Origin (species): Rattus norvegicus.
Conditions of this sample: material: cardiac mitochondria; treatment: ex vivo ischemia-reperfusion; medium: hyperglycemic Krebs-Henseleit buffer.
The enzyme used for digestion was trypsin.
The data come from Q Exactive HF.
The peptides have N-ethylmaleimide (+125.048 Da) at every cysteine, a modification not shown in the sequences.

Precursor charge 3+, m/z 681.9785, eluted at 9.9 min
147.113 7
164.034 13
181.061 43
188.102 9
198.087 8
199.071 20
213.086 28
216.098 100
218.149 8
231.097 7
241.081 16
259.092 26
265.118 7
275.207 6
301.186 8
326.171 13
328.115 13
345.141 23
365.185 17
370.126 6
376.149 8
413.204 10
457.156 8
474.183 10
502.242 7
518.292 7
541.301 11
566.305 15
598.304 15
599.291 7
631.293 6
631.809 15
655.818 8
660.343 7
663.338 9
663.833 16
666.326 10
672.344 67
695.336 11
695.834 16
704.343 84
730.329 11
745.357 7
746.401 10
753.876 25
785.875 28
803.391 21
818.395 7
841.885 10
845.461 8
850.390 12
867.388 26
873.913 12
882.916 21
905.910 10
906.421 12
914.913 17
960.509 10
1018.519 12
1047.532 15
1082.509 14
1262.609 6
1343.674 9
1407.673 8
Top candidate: SQEEYPDLSKHNNHM[Oxidation]AK
ID confidence: 99%
Runners-up: n/a
Mods: oxidation on M15
Mass error: +1.0 ppm
Bond coverage: 13 of 16
Source protein: Creatine kinase M-type (Ckm, A6J8N1)
Protein positions: 16-32
Taxon: Rattus norvegicus
Neutral mass: 2042.914 Da
Stretches of unproven order: S1-Q2, S9-K10
Annotation:
- b2, 216.10
- y12++, 704.34
- y12-CH4SO++, 672.34
- internal PD, 213.09
- y13++, 785.88
- internal EE, 259.09
- y7, 867.39
- y13-CH4SO++, 753.88
- b3, 345.14
- y7-CH4SO, 803.39
- y15-CH4SO++, 882.92
- b2-NH3, 199.07
- y15++, 914.91
- y3, 365.19
- internal EE-H2O, 241.08
- y12-NH3++, 695.83
- y10-CH4SO++, 566.31
- y10++, 598.30
- y9, 1082.51
- internal PDL, 326.17
- b3-NH3, 328.12
- y14++, 850.39
- y9-CH4SO, 1018.52
- y12-H2O++, 695.34
- internal PDLSK, 541.30
- y6, 730.33
- y6-CH4SO, 666.33
- y15-H2O++, 905.91
- b4, 474.18
- internal PDLS, 413.20
- y14-NH3++, 841.89
- a2, 188.10
- y12-CH4SO, 1343.67
- y12, 1407.67
- b4-NH3, 457.16
- internal YPD, 376.15
- b2-H2O, 198.09
- y2, 218.15
- y11++, 655.82
- y3-CH4SO, 301.19
- y14-CH4SO++, 818.40
- y1, 147.11
- internal EE-CO, 231.10
- y4, 502.24